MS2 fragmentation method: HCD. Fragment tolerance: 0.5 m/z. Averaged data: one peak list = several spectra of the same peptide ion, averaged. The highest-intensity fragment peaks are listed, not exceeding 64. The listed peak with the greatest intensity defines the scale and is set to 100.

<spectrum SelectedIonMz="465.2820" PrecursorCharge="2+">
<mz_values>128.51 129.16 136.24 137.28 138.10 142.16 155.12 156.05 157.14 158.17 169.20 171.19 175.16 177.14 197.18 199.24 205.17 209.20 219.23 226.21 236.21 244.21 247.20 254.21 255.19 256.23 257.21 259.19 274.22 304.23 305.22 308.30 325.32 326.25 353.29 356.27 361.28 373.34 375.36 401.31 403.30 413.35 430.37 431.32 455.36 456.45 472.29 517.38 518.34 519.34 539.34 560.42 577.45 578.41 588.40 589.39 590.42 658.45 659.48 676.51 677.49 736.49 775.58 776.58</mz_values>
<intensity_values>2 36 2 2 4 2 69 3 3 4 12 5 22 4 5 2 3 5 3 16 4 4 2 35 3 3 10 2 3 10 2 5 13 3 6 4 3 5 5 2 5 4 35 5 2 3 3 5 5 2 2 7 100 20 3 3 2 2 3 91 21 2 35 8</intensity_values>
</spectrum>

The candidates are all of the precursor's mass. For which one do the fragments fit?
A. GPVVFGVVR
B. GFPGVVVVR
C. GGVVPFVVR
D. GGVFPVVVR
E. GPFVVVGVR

A.

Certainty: 0.99
Assigned peaks: 175.16 (y1), 274.22 (y2), 373.34 (y3), 430.37 (y4), 577.45 (y5), 676.51 (y6), 775.58 (y7), 155.12 (b2), 254.21 (b3), 353.29 (b4), 158.17 (y1-NH3), 257.21 (y2-NH3), 356.27 (y3-NH3), 413.35 (y4-NH3), 560.42 (y5-NH3), 659.48 (y6-NH3), 236.21 (b3-H2O), 539.34 (b6-H2O), 226.21 (a3), 325.32 (a4), 431.32 (y4 M+1), 578.41 (y5 M+1), 677.49 (y6 M+1), 776.58 (y7 M+1)